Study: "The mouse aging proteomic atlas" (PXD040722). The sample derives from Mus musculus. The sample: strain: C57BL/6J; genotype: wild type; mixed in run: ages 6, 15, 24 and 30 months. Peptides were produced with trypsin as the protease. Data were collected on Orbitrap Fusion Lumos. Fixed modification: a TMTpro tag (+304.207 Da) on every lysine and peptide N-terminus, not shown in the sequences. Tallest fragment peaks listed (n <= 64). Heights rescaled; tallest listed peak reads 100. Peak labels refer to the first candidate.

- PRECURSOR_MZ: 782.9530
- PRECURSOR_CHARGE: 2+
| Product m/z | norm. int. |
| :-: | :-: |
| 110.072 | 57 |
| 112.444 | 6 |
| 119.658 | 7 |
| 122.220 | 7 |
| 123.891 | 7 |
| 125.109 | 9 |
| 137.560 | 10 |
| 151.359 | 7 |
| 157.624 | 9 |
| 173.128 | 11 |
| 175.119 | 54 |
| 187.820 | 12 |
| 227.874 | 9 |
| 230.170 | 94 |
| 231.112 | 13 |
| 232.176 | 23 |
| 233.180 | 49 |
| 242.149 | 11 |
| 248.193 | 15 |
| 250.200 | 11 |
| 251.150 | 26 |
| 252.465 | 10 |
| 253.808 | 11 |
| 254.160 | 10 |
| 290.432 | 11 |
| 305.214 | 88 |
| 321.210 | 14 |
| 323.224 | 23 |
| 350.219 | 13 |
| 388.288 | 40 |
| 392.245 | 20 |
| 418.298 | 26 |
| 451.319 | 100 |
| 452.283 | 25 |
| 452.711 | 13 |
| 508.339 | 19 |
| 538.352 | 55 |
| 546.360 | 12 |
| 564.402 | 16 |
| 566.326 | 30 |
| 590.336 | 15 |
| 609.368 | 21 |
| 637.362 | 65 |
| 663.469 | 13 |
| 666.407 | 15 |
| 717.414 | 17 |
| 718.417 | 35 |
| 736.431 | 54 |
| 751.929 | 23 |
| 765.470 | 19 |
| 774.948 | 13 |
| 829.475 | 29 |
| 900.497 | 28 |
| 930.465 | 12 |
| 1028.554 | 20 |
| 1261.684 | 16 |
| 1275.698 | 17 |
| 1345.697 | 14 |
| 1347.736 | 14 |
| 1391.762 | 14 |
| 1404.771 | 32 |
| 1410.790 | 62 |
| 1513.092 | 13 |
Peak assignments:
451.319,y1
305.214,cleaved tag
637.362,b3
538.352,y2
736.431,b4
718.417,b4-18
566.326,b2
829.475,y4
452.283,b1
609.368,a3
666.407,y3
Best hit: FNAVYQSK
Estimated probability: 0.99
PTMs: only the fixed ones | Elemental formula: C60[13C]14H115N13[15N]4O19 | Monoisotopic mass: 1563.8906 Da | Mass error: +0.5 ppm | Source protein: Sulfotransferase (Sult5a1, Q91X36) | Residues: 271-278